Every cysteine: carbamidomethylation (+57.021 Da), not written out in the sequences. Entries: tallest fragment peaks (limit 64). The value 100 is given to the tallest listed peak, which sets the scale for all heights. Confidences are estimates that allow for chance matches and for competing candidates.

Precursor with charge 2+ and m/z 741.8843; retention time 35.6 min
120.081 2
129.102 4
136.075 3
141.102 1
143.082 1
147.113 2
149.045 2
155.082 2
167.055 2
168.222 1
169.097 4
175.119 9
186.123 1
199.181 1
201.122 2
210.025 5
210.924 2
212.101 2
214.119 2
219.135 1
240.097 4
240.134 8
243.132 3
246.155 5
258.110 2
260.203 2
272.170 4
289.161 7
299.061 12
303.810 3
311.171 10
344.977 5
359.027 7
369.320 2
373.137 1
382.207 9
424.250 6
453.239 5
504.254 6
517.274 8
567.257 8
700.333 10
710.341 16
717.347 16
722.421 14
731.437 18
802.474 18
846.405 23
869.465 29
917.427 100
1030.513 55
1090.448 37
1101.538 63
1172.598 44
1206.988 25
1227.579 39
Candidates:
- AAPAAALAEAEAAEAR - 99%
Molecular formula: C62H103N19O23 | Calculated monoisotopic mass: 1481.7474 Da | Precursor mass error: +4.5 ppm | Matched intensity: 55% | Bond coverage: 11 of 15 | From protein: Uncharacterized protein (CHLRE_08g378750v5, A0A2K3DHV6) | Residues: 602-617 | Organism: Chlamydomonas reinhardtii | Measured neutral mass: 1481.754 Da
Interpreted peaks:
120.081 2 ?
129.102 4 ?
136.075 3 ?
141.102 1 internal AP-CO
143.082 1 b2+
147.113 2 ?
149.045 2 ?
155.082 2 ?
167.055 2 ?
168.222 1 ?
169.097 4 internal AP
175.119 9 y1+
186.123 1 ?
199.181 1 ?
201.122 2 ?
210.025 5 ?
210.924 2 ?
212.101 2 ?
214.119 2 internal AAA
219.135 1 ?
240.097 4 ?
240.134 8 b3+
243.132 3 ?
246.155 5 y2+
258.110 2 ?
260.203 2 ?
272.170 4 ?
289.161 7 ?
299.061 12 ?
303.810 3 ?
311.171 10 b4+
344.977 5 ?
359.027 7 ?
369.320 2 ?
373.137 1 ?
382.207 9 b5+
424.250 6 ?
453.239 5 b6+
504.254 6 ?
517.274 8 y5+
567.257 8 ?
700.333 10 y7-NH3+
710.341 16 ?
717.347 16 y7+
722.421 14 ?
731.437 18 ?
802.474 18 ?
846.405 23 y8+
869.465 29 ?
917.427 100 y9+
1030.513 55 y10+
1090.448 37 ?
1101.538 63 y11+
1172.598 44 y12+
1206.988 25 ?
1227.579 39 ?

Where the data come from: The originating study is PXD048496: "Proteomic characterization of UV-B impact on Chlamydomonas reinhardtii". The biological source of the sample is Chlamydomonas reinhardtii. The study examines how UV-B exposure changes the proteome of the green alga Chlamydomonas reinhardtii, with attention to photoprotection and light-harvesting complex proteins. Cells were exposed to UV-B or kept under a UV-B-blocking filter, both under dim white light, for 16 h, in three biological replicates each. Conditions of this sample: material: cells, membrane-enriched pellet; treatment: control (UV-B blocked); time: 16 h; medium: High Salt Medium. Proteins were proteolysed with trypsin. Measurements were performed with Q Exactive HF as the instrument.